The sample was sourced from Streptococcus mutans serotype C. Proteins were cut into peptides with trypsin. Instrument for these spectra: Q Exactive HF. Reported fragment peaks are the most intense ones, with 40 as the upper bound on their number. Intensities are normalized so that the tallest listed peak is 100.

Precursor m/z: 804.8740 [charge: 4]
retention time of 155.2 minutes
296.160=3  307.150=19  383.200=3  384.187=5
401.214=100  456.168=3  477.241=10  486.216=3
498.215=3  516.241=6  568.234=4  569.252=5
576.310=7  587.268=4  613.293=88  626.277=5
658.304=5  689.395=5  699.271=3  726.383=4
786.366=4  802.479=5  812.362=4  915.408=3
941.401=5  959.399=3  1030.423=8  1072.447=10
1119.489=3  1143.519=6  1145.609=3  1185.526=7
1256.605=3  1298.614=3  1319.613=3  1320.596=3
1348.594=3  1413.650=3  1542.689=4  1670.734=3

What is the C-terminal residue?
R = arginine.

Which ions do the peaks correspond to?
m/z 401.214: y3
m/z 613.293: y5
m/z 307.150: y5++
m/z 1030.423: b10
m/z 1143.519: b11
m/z 516.241: y4
m/z 384.187: y3-NH3
m/z 569.252: b6-H2O
m/z 658.304: b7
m/z 786.366: b8
m/z 726.383: y6
m/z 587.268: b6
m/z 383.200: y3-H2O
m/z 486.216: b5
m/z 296.160: b3-H2O
m/z 915.408: b9
m/z 1319.613: y11
m/z 1256.605: b12
m/z 1119.489: y9

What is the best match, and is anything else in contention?
ALEGDTAQEDIIMELMHTVDDYIPDPER 99%

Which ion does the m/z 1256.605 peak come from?
The ion b12 accounts for m/z 1256.605: the first 12 residues (ALEGDTAQEDII), charge 1+.

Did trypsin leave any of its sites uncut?
There are none.

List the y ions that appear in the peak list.
y3, y4, y5, y6, y9 and y11.

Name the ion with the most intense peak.
The identity of the m/z 401.214 peak is y3: the last 3 residues (PER), charge 1+.